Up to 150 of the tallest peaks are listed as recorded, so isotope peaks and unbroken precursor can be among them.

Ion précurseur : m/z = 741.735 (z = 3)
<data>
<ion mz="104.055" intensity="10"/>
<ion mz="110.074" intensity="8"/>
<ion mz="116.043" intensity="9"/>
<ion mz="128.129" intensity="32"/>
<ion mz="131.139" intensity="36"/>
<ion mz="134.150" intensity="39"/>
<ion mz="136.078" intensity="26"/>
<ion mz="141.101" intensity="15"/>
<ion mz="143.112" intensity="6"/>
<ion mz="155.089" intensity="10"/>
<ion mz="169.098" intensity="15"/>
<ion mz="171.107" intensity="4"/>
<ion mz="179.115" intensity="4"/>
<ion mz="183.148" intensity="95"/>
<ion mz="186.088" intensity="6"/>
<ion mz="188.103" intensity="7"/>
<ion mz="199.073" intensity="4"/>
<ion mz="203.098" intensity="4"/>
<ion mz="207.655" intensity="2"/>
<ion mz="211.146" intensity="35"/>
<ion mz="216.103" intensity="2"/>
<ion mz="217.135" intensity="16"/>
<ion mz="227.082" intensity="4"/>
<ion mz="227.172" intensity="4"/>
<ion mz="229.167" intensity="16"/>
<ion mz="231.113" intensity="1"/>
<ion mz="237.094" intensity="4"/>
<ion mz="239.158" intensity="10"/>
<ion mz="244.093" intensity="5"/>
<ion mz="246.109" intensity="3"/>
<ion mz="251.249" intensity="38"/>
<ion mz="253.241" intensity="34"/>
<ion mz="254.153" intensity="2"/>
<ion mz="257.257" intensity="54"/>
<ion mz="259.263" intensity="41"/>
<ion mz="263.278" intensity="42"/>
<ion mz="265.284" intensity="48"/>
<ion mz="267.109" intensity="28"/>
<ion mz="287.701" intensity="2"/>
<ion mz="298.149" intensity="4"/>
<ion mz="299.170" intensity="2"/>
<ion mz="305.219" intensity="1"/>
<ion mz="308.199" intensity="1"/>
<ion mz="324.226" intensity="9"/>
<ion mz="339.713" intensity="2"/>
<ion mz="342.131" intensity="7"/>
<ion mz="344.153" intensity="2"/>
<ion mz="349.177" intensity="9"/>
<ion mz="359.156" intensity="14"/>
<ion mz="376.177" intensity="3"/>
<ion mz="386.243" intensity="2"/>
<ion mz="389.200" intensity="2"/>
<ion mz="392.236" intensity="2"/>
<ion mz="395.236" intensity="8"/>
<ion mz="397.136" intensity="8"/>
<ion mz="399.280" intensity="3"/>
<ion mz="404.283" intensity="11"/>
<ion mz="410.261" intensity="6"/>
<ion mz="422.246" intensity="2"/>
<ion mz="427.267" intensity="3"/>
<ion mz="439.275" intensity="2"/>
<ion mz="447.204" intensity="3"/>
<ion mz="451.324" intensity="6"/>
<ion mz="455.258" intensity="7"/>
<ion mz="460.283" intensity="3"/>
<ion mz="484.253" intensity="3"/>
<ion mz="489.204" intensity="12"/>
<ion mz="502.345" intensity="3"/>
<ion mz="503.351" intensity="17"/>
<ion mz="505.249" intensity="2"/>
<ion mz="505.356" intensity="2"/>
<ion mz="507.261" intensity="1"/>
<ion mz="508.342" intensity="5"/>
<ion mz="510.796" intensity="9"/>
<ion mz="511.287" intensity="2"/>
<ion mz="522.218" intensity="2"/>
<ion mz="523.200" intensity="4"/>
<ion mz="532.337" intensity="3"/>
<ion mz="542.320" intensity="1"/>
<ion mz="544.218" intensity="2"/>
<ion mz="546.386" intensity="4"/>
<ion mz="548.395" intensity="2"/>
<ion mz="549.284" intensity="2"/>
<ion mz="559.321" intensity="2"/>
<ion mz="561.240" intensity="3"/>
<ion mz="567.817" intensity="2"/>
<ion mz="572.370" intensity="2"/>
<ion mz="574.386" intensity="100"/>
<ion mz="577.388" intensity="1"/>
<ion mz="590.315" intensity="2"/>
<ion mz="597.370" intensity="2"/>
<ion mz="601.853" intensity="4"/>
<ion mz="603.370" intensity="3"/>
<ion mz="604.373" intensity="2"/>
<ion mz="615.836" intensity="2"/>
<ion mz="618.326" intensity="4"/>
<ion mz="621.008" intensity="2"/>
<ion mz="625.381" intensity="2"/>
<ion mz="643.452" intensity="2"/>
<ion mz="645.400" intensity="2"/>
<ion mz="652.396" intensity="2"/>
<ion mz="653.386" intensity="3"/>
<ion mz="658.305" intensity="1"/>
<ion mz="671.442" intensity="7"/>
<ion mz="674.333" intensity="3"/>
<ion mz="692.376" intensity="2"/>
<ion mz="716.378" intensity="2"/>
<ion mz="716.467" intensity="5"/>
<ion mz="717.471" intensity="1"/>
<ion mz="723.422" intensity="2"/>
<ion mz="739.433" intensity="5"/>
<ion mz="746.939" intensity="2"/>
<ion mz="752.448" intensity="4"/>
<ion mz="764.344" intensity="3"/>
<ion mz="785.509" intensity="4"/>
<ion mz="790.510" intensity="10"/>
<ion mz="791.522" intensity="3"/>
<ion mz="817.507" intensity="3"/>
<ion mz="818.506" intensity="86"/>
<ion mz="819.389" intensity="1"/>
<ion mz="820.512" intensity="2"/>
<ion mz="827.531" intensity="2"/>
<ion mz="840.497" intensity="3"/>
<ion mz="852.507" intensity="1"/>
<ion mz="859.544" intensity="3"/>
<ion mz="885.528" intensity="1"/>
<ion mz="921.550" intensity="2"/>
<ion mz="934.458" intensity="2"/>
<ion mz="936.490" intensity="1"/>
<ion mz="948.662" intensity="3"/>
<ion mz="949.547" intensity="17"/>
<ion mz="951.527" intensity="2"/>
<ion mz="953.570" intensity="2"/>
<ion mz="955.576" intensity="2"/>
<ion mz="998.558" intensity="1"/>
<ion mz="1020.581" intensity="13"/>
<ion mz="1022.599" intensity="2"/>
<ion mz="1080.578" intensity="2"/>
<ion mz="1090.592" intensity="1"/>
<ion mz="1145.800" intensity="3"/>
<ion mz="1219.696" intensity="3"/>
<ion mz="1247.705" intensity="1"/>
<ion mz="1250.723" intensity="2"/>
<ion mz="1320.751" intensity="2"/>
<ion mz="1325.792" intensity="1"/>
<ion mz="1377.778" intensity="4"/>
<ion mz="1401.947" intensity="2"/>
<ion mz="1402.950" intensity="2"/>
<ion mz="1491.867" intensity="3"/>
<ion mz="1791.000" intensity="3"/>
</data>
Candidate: [TMTpro]-VVAPFMANIPLLMYPQD (0.99)
Monoisotopic mass: 2222.1804 Da | Share of listed intensity explained: 35% | Cleavages seen: 10 of 16 | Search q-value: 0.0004 | Measured neutral mass: 2222.183 Da | Residues whose order the peaks leave open: N8-I9, P10-M13, P15-D17
Peak labels: 574.39 (b3+), 818.51 (b5+), 134.15 (reporter), 131.14 (reporter), 128.13 (reporter), 136.08 (imm Y), 503.35 (b2+), 949.55 (b6+), 359.16 (y3+), 1020.58 (b7+), 404.28 (b1+), 790.51 (a5+), 104.06 (imm M), 324.23 (IPL internal), 342.13 (y3-NH3+), 671.44 (b4+), 244.09 (y2-H2O+), 546.39 (a3+), 618.33 (PLLMY internal), 674.33 (PFMANI internal), 447.20 (APFM internal), 522.22 (y4+), 505.25 (LMYP internal), 921.55 (a6+), 299.17 (ANI internal), 1247.71 (b9+)

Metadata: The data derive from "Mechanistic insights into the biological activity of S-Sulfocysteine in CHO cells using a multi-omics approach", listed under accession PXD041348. The sample under study is from Cricetulus griseus. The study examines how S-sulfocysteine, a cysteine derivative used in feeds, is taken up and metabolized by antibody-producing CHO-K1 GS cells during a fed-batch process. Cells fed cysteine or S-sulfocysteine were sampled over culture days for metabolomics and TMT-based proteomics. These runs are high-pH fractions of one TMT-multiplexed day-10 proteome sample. The sample: run type: fraction series; strain: CHO-K1 GS; material: cells; extract: tryptic peptides, high pH reversed-phase fraction; fraction: fraction 4. The peptides come from proteins digested with trypsin. The experiment used timsTOF Pro as its mass spectrometer.